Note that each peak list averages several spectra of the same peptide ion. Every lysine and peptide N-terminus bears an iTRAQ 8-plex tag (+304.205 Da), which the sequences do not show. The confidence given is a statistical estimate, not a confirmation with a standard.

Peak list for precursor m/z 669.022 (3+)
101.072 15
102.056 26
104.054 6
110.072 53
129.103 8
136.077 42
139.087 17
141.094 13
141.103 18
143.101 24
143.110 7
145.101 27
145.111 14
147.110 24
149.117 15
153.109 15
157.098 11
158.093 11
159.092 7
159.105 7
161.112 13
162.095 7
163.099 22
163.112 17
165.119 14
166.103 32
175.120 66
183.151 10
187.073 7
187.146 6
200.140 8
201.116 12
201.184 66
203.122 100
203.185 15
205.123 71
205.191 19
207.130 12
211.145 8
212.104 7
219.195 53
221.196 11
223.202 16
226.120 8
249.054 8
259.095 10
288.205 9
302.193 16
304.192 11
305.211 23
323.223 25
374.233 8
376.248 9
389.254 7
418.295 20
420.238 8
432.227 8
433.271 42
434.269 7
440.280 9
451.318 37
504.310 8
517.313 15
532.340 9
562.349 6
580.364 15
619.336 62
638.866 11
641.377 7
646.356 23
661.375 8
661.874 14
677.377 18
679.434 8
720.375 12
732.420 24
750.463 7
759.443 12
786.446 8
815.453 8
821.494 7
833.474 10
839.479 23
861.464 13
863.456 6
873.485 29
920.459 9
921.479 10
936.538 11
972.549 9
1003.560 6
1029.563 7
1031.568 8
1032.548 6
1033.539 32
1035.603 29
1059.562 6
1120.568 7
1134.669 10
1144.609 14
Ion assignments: y1 at 175.120, y2 at 288.205, y3 at 389.254, y4 at 517.313, y5 at 646.356, y6 at 759.443, y7 at 873.485, y8 at 972.549, y9 at 1029.563, y10 at 1144.609, b1 at 433.271, b2 at 504.310, b3 at 619.336, b4 at 732.420, b5 at 861.464, y1-NH3 at 158.093, a5 at 833.474, Q immonium at 101.072, E immonium at 102.056, whole tag at 305.211, b1 iso1 at 434.269
Best match: QADLEN[Deamidated]GVNLEQTIR
P(correct): 99%
Calculated mass: 2004.0431 Da
Matched intensity: 25%
Stretches of unproven order: none

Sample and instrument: Sample from Escherichia coli. Fragmentation technique: HCD.